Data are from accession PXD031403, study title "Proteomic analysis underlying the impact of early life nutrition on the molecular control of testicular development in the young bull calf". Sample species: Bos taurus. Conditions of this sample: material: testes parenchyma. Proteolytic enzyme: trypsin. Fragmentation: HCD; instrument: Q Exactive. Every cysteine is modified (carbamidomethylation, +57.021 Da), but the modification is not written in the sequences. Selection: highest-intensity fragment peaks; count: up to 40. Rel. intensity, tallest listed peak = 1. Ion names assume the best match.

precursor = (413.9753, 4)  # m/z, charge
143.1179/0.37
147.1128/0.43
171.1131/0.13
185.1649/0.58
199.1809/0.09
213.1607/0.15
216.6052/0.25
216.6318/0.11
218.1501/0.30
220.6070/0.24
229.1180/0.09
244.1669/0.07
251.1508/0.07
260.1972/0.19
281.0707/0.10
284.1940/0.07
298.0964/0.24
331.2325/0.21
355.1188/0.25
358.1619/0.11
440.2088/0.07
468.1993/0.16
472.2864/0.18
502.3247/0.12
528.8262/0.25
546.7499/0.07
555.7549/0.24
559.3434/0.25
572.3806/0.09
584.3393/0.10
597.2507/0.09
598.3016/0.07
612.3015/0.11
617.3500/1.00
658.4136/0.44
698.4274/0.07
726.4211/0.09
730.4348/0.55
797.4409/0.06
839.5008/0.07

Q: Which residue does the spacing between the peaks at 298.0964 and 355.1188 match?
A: The match is glycine (G): gap 57.0224, residue mass 57.0215.

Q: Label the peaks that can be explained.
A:
mz,ion
147.1128,y1
218.1501,y2
528.8262,y9^2+
355.1188,b3
555.7549,b9^2+
298.0964,b2
331.2325,y3
472.2864,y8^2+
468.1993,b4
358.1619,internal ELD
612.3015,b10^2+
584.3393,y10-H2O^2+
597.2507,b5
546.7499,b9-H2O^2+
440.2088,a4

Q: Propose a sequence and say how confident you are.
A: CHGLELDRELVLAK (secure, 99%)

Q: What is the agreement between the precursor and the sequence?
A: The m/z calculates to 413.9752, so the error is +0.3 ppm.

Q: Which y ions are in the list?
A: y1, y2, y3, y8 and y9.